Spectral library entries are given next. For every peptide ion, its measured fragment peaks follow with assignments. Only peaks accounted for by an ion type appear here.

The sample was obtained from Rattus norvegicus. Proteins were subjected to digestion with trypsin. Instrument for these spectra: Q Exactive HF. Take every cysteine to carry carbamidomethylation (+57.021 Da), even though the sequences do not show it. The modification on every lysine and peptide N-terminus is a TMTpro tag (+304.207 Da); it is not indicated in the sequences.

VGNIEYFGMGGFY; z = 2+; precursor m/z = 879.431
[817.474]=100 b5
[120.081]=73 immonium F
[980.538]=53 b6
[136.076]=37 immonium Y
[688.432]=31 b4
[575.347]=26 b3
[1184.627]=20 b8
[1127.606]=14 b7
[404.283]=12 b1
[329.150]=10 y2
[660.437]=9 a4
[952.542]=9 a6
[177.102]=8 internal FG-CO
[182.081]=8 y1
[262.119]=7 internal GGF
[368.161]=5 y3-H2O
[789.479]=5 a5
[246.091]=5 internal GMG
[1099.612]=4 a7
[205.097]=4 internal FG
[962.527]=3 b6-H2O
[376.288]=3 a1
[305.215]=3 cleaved tag
[1429.710]=3 b11
[189.069]=3 internal GM
[311.139]=3 y2-H2O
[461.304]=3 b2
[1372.692]=2 b10
Estimated probability: 99%

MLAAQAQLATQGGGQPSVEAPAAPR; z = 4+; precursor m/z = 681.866
[994.532]=100 y10
[620.376]=79 b3
[691.413]=73 b4
[511.299]=62 y5
[890.509]=52 b6
[819.472]=51 b5
[711.379]=46 y7
[582.336]=35 y6
[1018.568]=31 b7
[1131.652]=26 b8
[897.479]=22 y9
[549.339]=22 b2
[810.447]=21 y8
[200.103]=19 internal AQ
[1293.656]=12 y14
[255.145]=8 y2-NH3
[185.092]=7 internal PS
[272.172]=7 y2
[1202.689]=7 b9
[186.087]=7 internal QG
[976.519]=6 y10-H2O
[167.082]=6 internal PS-H2O
[300.130]=6 internal QGGG
[230.114]=6 internal TQ
[413.203]=5 internal PSVE
[414.247]=5 y4
[157.097]=5 internal PS-CO
[1488.818]=4 b12
[1303.740]=4 b10
[1236.635]=4 y13
[343.209]=4 y3
[494.272]=4 y5-NH3
[313.187]=4 internal AQL
[271.139]=4 internal AAQ
[1179.612]=3 y12
[484.240]=3 internal PSVEA
Estimated probability: 99%